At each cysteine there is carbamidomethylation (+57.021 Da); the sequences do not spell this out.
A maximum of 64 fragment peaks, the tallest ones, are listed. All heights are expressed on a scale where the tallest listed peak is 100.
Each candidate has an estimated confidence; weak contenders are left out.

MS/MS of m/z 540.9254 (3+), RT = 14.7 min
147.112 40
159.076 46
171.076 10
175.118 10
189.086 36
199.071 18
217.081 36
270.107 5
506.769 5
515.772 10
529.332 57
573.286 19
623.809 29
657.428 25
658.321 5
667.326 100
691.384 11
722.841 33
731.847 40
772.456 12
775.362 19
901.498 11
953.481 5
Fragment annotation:
y1 +K 147.112
y5 529.332
y6 +K 657.428
y7 +D 772.456
y8 +E 901.498
y9^2 +E 515.772
y10^2 +D 573.286
y11^2 +T 623.809
y12^2 +S 667.326
y13^2 +E 731.847
y14^2 +S 775.362
b2 +AS 159.076
y9-H2O^2 506.769
y12-H2O^2 658.321
y13-H2O^2 722.841
b3-H2O 270.107
internal ST-H2O 171.076
internal ST 189.086
internal SE-H2O 199.071
internal SE 217.081
Candidate sequences:
1) ASESTDEEDKPATIK (99%)
Mods: none
Calculated mass: 1619.7526 Da
Mass error: +1.1 ppm
Stretches of unproven order: P11-I14

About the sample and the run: Conditions of this sample: organism: Homo sapiens; material: dental calculus (archaeological); extract: SP3 protein extraction, trypsin digest. Peptides were generated by digestion with trypsin. Instrument used: Q Exactive.